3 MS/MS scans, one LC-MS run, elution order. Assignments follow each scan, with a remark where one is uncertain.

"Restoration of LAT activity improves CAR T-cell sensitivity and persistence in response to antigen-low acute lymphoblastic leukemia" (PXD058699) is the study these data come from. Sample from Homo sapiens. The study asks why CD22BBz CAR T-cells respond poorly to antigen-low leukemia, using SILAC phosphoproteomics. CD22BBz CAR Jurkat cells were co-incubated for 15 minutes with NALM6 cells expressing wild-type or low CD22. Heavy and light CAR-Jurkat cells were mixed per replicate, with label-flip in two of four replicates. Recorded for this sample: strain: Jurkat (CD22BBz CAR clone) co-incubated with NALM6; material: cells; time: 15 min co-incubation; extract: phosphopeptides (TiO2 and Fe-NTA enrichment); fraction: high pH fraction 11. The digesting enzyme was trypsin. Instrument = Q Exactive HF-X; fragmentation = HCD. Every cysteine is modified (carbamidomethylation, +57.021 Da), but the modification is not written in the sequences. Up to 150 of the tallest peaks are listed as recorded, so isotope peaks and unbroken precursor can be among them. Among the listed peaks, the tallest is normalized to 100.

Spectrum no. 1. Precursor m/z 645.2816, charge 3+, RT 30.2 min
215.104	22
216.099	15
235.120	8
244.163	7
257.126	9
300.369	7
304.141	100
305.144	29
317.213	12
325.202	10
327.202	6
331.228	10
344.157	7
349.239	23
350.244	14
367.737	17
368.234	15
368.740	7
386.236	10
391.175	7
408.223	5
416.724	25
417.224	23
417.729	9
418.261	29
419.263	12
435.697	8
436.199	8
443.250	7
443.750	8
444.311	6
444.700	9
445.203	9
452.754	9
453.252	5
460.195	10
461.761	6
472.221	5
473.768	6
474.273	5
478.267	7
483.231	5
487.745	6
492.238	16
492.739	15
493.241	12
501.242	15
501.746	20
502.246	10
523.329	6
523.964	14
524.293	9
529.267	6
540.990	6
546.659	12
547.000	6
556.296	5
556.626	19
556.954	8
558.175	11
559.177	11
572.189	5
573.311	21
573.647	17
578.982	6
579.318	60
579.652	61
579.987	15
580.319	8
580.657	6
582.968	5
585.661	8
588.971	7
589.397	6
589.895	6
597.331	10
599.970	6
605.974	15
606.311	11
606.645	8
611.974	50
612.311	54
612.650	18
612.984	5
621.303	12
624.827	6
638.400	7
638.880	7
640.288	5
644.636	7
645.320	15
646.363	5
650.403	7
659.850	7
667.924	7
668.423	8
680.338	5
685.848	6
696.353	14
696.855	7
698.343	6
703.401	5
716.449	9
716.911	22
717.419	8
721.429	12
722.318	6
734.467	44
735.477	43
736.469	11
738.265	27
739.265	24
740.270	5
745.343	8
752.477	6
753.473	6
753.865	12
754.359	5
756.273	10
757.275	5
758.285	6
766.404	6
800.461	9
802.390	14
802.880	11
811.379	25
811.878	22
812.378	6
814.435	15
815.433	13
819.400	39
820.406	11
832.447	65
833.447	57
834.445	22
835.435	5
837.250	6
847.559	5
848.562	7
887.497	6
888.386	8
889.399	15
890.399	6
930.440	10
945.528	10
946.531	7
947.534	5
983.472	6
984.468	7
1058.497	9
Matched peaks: 325.202 y3 +SSK(+4.03); 703.401 y6 +HQL; 800.461 y7 +P; 887.497 y8 +S; 745.343 y14^2; 215.104 b2 +DV; 696.353 y14-98^2; 753.865 y15-98^2; 811.379 y16-98^2; 696.855 y14-98^2 M+1; 811.878 y16-98^2 M+1; 812.378 y16-98^2 M+2
Proposed sequence: DVDDGSGS(+79.97)PHSPHQLSSK(+4.03) (prob. 65%); alternatively DVDDGSGSPHS(+79.97)PHQLSSK(+4.03) (prob. 15%); alternatively DVDDGS(+79.97)GSPHSPHQLSSK(+4.03) (prob. 5%)
From protein: Serine/threonine-protein kinase WNK1 (WNK1, Q9H4A3)

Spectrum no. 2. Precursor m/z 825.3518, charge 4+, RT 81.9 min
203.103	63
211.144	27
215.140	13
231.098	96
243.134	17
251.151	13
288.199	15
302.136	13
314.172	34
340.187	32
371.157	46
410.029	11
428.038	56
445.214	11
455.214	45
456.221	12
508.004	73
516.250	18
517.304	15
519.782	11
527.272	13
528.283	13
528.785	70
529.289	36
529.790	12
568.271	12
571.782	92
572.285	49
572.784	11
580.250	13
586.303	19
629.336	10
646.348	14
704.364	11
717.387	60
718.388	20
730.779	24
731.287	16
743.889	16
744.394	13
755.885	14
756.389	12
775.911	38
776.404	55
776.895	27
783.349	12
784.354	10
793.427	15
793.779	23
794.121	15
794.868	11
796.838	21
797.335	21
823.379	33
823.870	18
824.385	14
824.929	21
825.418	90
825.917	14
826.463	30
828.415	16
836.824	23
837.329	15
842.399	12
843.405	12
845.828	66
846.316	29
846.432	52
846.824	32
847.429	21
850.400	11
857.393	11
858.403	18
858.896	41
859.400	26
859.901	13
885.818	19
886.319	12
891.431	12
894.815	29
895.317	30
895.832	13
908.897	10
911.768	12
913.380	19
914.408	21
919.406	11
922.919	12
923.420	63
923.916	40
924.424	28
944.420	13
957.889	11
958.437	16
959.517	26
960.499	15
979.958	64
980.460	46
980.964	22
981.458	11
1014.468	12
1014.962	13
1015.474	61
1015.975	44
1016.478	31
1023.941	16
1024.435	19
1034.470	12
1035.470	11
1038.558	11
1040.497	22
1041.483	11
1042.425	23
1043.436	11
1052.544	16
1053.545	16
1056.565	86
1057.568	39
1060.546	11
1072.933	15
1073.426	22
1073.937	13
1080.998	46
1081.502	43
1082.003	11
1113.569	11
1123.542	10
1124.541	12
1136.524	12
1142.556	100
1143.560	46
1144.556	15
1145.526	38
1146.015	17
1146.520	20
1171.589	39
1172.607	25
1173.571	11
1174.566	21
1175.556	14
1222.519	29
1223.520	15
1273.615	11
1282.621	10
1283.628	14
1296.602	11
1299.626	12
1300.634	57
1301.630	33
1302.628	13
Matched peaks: 288.199 y2 +HK(+4.03); 517.304 y4 +TQ; 646.348 y5 +E; 717.387 y6 +A; 846.432 y7 +E; 959.517 y8 +L; 1056.565 y9 +P; 528.785 y9^2; 1171.589 y10 +D; 586.303 y10^2; 1300.634 y11 +E; 755.885 y13^2 +PI; 231.098 b2 +TE; 302.136 b3 +A; 894.815 b16^2; 828.415 y7-18; 1038.558 y9-18; 519.782 y9-18^2; 1282.621 y11-18; 371.157 b4-98; 845.828 b16-98^2; 885.818 b16-18^2; 1072.933 b20-98^2; 203.103 a2; 314.172 internal LEA; 340.187 internal PIE; 455.214 internal PIED; 580.250 internal PSHGSN; 456.221 internal PIED M+1; 529.289 y9^2 M+1; 529.790 y9^2 M+2; 718.388 y6 M+1; 756.389 y13^2 M+1; 847.429 y7 M+1; 886.319 b16-18^2 M+1; 895.317 b16^2 M+1; 1057.568 y9 M+1; 1073.426 b20-98^2 M+1; 1283.628 y11-18 M+1; 1301.630 y11 M+1; 1302.628 y11 M+2
Proposed sequence: TEAS(+79.97)PESM(+15.99)LS(+79.97)PSHGSNPIEDPLEAETQHK(+4.03) (prob. 60%); alternatively TEAS(+79.97)PESM(+15.99)LSPS(+79.97)HGSNPIEDPLEAETQHK(+4.03) (prob. 15%); alternatively TEAS(+79.97)PES(+79.97)M(+15.99)LSPSHGSNPIEDPLEAETQHK(+4.03) (prob. 10%); alternatively TEAS(+79.97)PESM(+15.99)LSPSHGS(+79.97)NPIEDPLEAETQHK(+4.03) (prob. 5%)
From protein: Bromodomain-containing protein 8 (BRD8, Q9H0E9)

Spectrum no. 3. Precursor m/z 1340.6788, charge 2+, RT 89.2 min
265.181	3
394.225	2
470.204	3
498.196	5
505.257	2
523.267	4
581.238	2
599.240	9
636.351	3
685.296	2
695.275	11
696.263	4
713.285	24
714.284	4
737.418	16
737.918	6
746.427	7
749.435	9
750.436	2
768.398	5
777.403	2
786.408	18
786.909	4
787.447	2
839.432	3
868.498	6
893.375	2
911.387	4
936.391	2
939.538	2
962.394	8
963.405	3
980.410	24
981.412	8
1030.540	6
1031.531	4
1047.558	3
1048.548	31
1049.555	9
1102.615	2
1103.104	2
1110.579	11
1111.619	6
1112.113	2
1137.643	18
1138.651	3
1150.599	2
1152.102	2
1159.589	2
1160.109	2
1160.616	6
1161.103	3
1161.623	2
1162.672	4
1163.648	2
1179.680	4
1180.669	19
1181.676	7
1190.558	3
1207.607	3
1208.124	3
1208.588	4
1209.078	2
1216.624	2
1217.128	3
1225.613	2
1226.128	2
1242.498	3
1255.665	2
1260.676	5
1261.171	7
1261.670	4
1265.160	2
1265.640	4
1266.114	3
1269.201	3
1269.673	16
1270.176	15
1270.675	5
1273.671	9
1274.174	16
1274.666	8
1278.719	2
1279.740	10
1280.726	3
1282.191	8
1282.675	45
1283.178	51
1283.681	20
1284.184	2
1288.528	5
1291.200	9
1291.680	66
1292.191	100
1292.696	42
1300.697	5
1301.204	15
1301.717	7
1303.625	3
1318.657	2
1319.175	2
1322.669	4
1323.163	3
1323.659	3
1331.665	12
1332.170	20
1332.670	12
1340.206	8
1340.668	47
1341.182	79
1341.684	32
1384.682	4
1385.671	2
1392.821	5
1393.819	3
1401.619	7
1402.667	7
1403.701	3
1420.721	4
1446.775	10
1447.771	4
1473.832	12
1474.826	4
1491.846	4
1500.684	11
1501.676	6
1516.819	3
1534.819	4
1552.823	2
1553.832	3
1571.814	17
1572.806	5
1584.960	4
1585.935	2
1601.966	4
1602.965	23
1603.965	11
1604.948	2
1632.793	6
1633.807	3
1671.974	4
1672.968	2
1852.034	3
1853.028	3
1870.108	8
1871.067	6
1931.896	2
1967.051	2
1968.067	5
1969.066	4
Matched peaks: 265.181 y2 +NK(+4.03); 394.225 y3 +E; 523.267 y4 +E; 636.351 y5 +L; 749.435 y6 +L; 1048.548 y9 +PSD; 1180.669 y10 +K(+4.03); 1279.740 y11 +V; 1392.821 y12 +L; 1602.965 y14 +PL; 1968.067 y17 +PTS(+79.97); 1160.616 y20^2 +HTN; 498.196 b5; 599.240 b6 +T; 713.285 b7 +N; 911.387 b9 +PT; 1288.528 b12 +S(+79.97)PL; 1401.619 b13 +L; 1500.684 b14 +V; 1632.793 b15 +K(+4.03); 1931.896 b18 +PSD; 1208.588 b22^2; 505.257 y4-18; 1030.540 y9-18; 1162.672 y10-18; 1163.648 y10-17; 1584.960 y14-18; 1585.935 y14-17; 1671.974 y15-98; 1111.619 y20-98^2; 1152.102 y20-17^2; 581.238 b6-18; 695.275 b7-18; 696.263 b7-17; 893.375 b9-18; 980.410 b10-98; 1190.558 b12-98; 1303.625 b13-98; 1534.819 b15-98; 1159.589 b22-98^2; 1216.624 b23-98^2; 685.296 a7; 1291.680 precursor-98^2; 1331.665 precursor-18^2; 1340.668 precursor^2; 714.284 b7 M+1; 750.436 y6 M+1; 981.412 b10-98 M+1; 1049.555 y9 M+1; 1112.113 y20-98^2 M+1; 1181.676 y10 M+1; 1217.128 b23-98^2 M+1; 1292.191 precursor-98^2 M+1; 1292.696 precursor-98^2 M+2; 1332.170 precursor-18^2 M+1; 1332.670 precursor-18^2 M+2; 1393.819 y12 M+1; 1501.676 b14 M+1; 1603.965 y14 M+1; 1633.807 b15 M+1; 1672.968 y15-98 M+1; 1969.066 y17 M+1
Proposed sequence: TGSDHTNPTS(+79.97)PLLVK(+4.03)PSDLLEENK(+4.03) (prob. 99%)
Modifications: phosphorylation on S10, a SILAC label on K15 and a SILAC label on K24
Monoisotopic mass: 2679.3244 Da
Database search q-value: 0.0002
From protein: RalBP1-associated Eps domain-containing protein 1 (REPS1, Q96D71)
Order taken from the database: T1-D4, P8-T9, P11-L12, P16-D18, N23-K24